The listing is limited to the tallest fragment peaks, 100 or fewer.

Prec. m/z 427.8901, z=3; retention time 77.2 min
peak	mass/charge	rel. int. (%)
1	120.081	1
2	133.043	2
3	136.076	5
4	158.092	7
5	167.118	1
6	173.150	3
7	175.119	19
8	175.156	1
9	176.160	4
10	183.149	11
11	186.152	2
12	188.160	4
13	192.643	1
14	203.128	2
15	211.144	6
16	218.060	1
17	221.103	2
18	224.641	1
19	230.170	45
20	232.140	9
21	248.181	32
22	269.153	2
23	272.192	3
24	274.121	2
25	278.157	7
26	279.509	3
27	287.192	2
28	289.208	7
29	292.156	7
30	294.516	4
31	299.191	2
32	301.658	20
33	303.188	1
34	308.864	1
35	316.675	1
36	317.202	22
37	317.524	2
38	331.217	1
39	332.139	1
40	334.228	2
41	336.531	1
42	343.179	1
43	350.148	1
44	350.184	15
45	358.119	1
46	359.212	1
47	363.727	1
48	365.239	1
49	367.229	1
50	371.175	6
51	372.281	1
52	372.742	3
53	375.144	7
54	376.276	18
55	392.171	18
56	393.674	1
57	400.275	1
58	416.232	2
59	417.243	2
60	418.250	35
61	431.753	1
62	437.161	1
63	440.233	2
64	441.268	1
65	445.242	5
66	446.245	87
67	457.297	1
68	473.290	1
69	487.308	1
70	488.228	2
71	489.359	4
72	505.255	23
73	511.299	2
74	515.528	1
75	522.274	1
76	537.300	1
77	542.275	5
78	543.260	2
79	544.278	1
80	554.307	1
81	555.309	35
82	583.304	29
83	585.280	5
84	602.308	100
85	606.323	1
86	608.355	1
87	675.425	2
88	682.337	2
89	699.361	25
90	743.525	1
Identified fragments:
* 175.12 = y1 +R
* 232.14 = y2 +G
* 392.17 = y3 +C[Carbamidomethyl]
* 505.26 = y4 +L
* 602.31 = y5 +P
* 301.66 = y5++
* 699.36 = y6 +P
* 350.18 = y6++
* 317.20 = b1 +[TMT6plex]-S
* 446.25 = b2 +E
* 583.30 = b3 +H
* 292.16 = b3++
* 158.09 = y1-NH3
* 375.14 = y3-NH3
* 488.23 = y4-NH3
* 585.28 = y5-NH3
* 682.34 = y6-NH3
* 289.21 = a1
* 418.25 = a2
* 555.31 = a3
* 183.15 = int(PL-CO)
* 211.14 = int(PL)
* 218.06 = int(C[Carbamidomethyl]G)
* 274.12 = int(LC[Carbamidomethyl])
* 371.18 = int(PLC[Carbamidomethyl])
* 133.04 = imm(C(cam))
* 230.17 = cleaved tag
Call: [TMT6plex]-SEHPPLC[Carbamidomethyl]GR, 99%
Mods: a TMT 6/10/11-plex tag on the N-terminus and carbamidomethylation on C7
Chemical formula: C51[13C]4H89N16[15N]O16S
Monoisotopic mass: 1280.6498 Da
Intensity explained: 76%
Cleavages seen: 8 of 8
Protein match: Splicing factor 3B subunit 3 (SF3B3, Q15393)
Protein positions: 1150-1158
Observed mass: 1280.648 Da
Order taken from the database: none

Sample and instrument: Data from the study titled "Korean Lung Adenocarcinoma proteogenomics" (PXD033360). In terms of species, the sample is from Homo sapiens. Experimental condition: material: lung tissue; clinical group: never-smoker lung adenocarcinoma without EGFR or ALK alteration; extract: tryptic peptides, high-pH reversed-phase fraction, global proteome; fraction: 10. Digestion of the proteins employed trypsin. Which instrument and fragmentation? Q Exactive and HCD.